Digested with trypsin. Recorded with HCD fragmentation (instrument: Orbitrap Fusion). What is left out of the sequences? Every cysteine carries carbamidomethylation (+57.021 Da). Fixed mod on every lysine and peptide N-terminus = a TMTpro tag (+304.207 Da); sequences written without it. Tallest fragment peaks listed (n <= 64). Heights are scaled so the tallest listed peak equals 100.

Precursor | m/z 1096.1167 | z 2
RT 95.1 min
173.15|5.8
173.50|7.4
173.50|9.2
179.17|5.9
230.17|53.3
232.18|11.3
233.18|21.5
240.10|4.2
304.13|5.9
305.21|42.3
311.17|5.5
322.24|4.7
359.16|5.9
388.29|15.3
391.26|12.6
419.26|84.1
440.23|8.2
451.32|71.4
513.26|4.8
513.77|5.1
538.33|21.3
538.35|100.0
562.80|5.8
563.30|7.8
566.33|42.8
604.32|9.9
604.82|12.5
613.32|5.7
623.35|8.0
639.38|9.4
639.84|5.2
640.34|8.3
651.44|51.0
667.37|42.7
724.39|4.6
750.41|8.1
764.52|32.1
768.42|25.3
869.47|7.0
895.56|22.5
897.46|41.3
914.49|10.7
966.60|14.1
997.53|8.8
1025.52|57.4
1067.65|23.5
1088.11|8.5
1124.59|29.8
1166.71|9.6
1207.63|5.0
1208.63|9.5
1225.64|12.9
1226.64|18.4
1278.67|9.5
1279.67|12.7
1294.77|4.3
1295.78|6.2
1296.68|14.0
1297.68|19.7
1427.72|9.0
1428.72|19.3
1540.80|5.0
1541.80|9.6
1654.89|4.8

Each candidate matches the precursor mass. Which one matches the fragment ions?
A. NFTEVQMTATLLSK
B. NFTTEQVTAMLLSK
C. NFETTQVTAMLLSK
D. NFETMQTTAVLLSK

B

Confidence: very strong, 99%
Fragment matches: y2 (538.35), b1 (419.26), y1 (451.32), b6 (1025.52), y3 (651.44), b2 (566.33), b3 (667.37), whole tag (305.21), b5 (897.46), y4 (764.52), b7 (1124.59), b4 (768.42), y7 (1067.65), y5 (895.56), a2 (538.33), b9+i (1297.68), b8+i (1226.64), y6 (966.60), b9 (1296.68), b8 (1225.64), b9-18+i (1279.67), a1 (391.26), y8 (1166.71), b9-18 (1278.67), a3 (639.38), b10 (1427.72), a6 (997.53), b4-18 (750.41), a5 (869.47), y9+i (1295.78), TEQ internal (359.16), TAM internal (304.13), b8-18 (1207.63), b11 (1540.80), y9 (1294.77)